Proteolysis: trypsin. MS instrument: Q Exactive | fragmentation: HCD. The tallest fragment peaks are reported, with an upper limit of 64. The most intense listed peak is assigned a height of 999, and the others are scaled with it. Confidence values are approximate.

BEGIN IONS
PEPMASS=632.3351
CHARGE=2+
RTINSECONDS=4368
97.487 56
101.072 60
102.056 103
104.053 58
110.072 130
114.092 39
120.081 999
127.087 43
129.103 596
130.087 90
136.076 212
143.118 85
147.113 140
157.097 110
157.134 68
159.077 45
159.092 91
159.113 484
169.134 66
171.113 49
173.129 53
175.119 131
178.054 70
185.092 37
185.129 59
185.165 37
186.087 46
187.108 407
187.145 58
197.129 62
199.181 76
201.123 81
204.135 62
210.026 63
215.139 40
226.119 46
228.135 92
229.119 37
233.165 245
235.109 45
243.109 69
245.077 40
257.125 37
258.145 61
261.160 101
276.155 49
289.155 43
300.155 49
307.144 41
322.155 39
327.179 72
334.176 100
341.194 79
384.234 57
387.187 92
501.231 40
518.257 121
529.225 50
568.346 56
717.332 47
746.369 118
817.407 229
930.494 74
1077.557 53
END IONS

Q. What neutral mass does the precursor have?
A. Subtract 1.00728 from the m/z and multiply the result by 2: 1262.656 Da.

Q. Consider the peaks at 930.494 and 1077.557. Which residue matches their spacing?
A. The difference is 147.063, which corresponds to phenylalanine (F), residue mass 147.068.

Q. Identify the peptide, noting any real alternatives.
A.
#1 SVFLADINQEK: 0.99

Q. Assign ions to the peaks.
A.
  101.07 Q immonium
  102.06 E immonium
  120.08 F immonium
  129.10 y(1)-H2O
  130.09 y(1)-NH3
  147.11 y(1)
  157.13 int(LA-CO)
  159.11 a(2)
  185.13 int(LA)
  187.11 b(2)
  201.12 int(DI-CO)
  228.14 int(IN)
  229.12 int(DI)
  233.17 int(FL-CO)
  243.11 int(NQ)
  258.15 y(2)-H2O
  261.16 int(FL)
  276.16 y(2)
  300.16 int(LAD)
  334.18 b(3)
  387.19 y(3)-NH3
  501.23 y(4)-NH3
  518.26 y(4)
  746.37 y(6)
  817.41 y(7)
  930.49 y(8)
  1077.56 y(9)